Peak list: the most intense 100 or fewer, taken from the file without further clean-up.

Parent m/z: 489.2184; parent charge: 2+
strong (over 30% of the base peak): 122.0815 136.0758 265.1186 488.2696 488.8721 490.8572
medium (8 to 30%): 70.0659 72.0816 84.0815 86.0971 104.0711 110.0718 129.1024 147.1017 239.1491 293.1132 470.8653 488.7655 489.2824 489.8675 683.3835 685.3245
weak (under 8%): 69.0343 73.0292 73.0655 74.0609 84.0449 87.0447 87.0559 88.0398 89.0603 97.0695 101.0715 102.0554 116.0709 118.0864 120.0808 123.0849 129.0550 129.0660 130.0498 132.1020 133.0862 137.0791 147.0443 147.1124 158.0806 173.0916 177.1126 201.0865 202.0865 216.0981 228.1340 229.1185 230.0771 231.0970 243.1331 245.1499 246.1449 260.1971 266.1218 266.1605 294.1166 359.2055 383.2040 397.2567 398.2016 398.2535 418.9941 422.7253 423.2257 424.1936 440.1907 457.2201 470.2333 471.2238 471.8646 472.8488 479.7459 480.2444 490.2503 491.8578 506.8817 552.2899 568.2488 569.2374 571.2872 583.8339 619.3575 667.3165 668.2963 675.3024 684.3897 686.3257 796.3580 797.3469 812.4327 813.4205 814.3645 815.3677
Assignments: 72.0816 = imm. V | 74.0609 = imm. T | 84.0449 = imm. E-H2O | 87.0559 = imm. N | 101.0715 = imm. Q | 102.0554 = imm. E | 110.0718 = imm. H | 118.0864 = y1+ | 136.0758 = imm. Y | 137.0791 = imm. Y iso1 | 228.1340 = y2-H2O+ | 229.1185 = y2-NH3+ | 246.1449 = y2+ | 265.1186 = a2+ | 266.1218 = a2+ iso1 | 293.1132 = b2+ | 294.1166 = b2+ iso1 | 383.2040 = y3+ | 440.1907 = int(NTSH) | 470.2333 = y4+ | 571.2872 = y5+ | 667.3165 = y6-H2O+ | 668.2963 = y6-NH3+ | 685.3245 = y6+ | 686.3257 = y6+ iso1 | 796.3580 = y7-H2O+ | 797.3469 = y7-NH3+ | 814.3645 = y7+ | 815.3677 = y7+ iso1
Best hit: YENTSHQV, high, 99%
Precursor mass error: -2.8 ppm; Intensity explained: 33%; Bond coverage: 7 of 7; Protein: Formin-like protein 3 (FMNL3, Q8IVF7); Taxon: Homo sapiens; Neutral mass: 976.422 Da

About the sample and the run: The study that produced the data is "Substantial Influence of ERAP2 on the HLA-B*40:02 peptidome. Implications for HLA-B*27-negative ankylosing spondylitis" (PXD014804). Species of origin: Homo sapiens. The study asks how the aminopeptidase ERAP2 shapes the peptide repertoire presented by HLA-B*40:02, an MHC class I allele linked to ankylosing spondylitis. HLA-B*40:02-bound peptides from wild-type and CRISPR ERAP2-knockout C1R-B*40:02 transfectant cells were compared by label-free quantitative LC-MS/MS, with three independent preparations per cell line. Sample details: strain: HMy2.C1R transfected with HLA-B*40:02; material: B lymphoblastoid cells; extract: HLA class I-bound peptides (W6/32 immunoaffinity, acid elution). The peptides were measured without protease digestion. Fragmentation: HCD; instrument: Q Exactive.